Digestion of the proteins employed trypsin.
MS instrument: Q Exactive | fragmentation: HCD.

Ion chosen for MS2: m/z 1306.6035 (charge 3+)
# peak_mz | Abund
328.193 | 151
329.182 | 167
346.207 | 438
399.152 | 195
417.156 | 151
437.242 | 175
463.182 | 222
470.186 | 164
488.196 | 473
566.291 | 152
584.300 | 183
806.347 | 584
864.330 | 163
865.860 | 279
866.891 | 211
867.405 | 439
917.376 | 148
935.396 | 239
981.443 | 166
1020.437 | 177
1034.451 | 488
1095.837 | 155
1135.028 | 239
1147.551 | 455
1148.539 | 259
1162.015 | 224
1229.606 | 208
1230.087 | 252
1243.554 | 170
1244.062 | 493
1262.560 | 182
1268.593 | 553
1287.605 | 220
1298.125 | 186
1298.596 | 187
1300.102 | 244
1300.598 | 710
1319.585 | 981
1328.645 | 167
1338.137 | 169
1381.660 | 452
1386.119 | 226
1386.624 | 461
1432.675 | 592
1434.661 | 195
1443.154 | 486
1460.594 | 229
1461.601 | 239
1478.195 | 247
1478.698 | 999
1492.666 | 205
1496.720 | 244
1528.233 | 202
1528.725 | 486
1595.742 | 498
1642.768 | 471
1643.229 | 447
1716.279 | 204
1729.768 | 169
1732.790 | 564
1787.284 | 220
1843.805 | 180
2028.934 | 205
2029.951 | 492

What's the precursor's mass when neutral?
3916.789 Da, where the mass equals 3 times (m/z − 1.00728).

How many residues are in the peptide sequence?
36 residues.

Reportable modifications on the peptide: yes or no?
The answer is no.

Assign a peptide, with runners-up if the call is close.
DATEAFNDVGHSTDAQALLTQHYIGDIVESEEDQAK (confident)

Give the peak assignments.
y12 1319.585, precursor-H2O+++ 1300.598, y13 1432.675, y7 806.347, y15 1732.790, y14 1595.742, b23++ iso1 1244.062, y9 1034.451, b5 488.196, b26++ iso1 1386.624, y10 1147.551, y3 346.207, b17++ 865.860, y27++ 1478.195, b24++ 1300.102, y8 935.396, b14 iso1 1461.601, b14 1460.594, b26++ 1386.119, b22++ 1162.015, y15++ 866.891, y22++ 1229.606, b4-H2O 399.152, y11 1262.560, b18 1843.805, b10 1020.437, b23++ 1243.554, y3-NH3 329.182, y24-H2O++ 1328.645, y17++ 981.443, b5-H2O 470.186, b8 864.330, b4 417.156, y8-H2O 917.376

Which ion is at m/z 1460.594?
You are looking at b14 at m/z 1460.594, which corresponds to the first 14 residues (DATEAFNDVGHSTD), charge 1+.

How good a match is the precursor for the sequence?
The theoretical m/z is 1306.6031, which gives an error of +0.3 ppm.